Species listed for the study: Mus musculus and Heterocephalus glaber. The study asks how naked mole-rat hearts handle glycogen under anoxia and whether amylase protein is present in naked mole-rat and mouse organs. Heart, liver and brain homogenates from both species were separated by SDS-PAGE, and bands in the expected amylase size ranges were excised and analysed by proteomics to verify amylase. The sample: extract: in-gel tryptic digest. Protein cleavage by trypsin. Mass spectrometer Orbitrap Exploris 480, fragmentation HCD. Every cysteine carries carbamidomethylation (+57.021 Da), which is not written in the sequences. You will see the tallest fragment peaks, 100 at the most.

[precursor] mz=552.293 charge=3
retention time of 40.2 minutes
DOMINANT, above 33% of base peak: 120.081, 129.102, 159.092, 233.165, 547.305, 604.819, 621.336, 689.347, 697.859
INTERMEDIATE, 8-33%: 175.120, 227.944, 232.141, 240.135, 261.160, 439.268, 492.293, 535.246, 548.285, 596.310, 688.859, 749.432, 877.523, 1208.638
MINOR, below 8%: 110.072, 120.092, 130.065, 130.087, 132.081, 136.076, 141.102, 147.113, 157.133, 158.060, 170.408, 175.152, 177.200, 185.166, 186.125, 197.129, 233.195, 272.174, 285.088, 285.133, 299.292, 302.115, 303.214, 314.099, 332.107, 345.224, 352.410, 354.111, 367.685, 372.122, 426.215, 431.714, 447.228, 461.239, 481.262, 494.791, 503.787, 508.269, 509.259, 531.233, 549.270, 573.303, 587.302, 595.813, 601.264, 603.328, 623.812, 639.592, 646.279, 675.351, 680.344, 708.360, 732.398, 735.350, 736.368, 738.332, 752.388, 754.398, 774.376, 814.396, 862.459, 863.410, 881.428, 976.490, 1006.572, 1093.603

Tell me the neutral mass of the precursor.
1653.857 Da = 3 × (m/z − 1.00728).

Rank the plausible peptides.
FIWN(deam)SEKKEFLGR (confidence 0.99)

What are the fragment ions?
y1+ 175.120; y2+ 232.141; y3+ 345.224; y4+ 492.293; y5+ 621.336; y6+ 749.432; y7+ 877.523; y7++ 439.268; y8+ 1006.572; y8++ 503.787; y9+ 1093.603; y9++ 547.305; y10+ 1208.638; y10++ 604.819; y11++ 697.859; y12++ 754.398; b2+ 261.160; y5-H2O+ 603.328; y6-NH3+ 732.398; y10-H2O++ 595.813; y10-NH3++ 596.310; y11-H2O++ 688.859; y11-NH3++ 689.347; b8-NH3++ 509.259; a2+ 233.165; internal-WN(deam) 302.115; internal-N(deam)SE-H2O 314.099; internal-N(deam)SE 332.107; internal-EFLG 447.228; F immonium 120.081; W immonium 159.092

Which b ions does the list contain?
b2.

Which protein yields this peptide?
Sodium/potassium-transporting ATPase subunit beta-1 (Atp1b1, P14094, Mus musculus), residues 15 to 27 (not unique: other genes encoding it, 1).

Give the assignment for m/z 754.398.
The ion y12++ accounts for m/z 754.398: the last 12 residues (IWNSEKKEFLGR), charge 2+.